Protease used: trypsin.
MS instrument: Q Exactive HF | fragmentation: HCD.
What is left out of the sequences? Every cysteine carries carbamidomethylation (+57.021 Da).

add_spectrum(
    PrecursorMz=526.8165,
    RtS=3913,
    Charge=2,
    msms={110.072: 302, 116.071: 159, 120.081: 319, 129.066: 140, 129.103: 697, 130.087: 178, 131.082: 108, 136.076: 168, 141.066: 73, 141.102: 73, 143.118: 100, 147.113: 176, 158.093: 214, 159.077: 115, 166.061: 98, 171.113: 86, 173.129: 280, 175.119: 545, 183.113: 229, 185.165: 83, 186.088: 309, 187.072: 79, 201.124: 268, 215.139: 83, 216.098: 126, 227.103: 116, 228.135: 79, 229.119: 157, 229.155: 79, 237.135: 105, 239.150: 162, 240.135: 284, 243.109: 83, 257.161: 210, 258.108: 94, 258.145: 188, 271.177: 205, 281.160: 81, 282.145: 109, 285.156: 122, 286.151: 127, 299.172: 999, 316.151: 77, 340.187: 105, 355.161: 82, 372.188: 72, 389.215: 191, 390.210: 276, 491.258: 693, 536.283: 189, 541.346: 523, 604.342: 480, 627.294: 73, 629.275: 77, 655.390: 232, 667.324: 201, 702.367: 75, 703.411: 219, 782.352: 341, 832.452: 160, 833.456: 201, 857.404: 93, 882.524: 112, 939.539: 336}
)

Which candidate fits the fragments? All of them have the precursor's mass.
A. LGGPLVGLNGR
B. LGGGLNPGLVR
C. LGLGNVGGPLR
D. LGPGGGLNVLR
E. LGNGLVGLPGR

Candidate B. The counts of b and y ions that match are 5 for A, 9 for B, 4 for C, 4 for D and 5 for E.

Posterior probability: 99%
Peak assignments:
a2	143.118
y1-NH3	158.093
b2	171.113
y1	175.119
b3	228.135
y2-NH3	257.161
y5^2+	271.177
b4	285.156
y5	541.346
y6	655.390
y9	882.524
y10	939.539
Likely interfering peptide: QKAGEMVEVLTSQR [z=3] - y3 390.210, y4 491.258, y5 604.342, y6 703.411, y7 832.452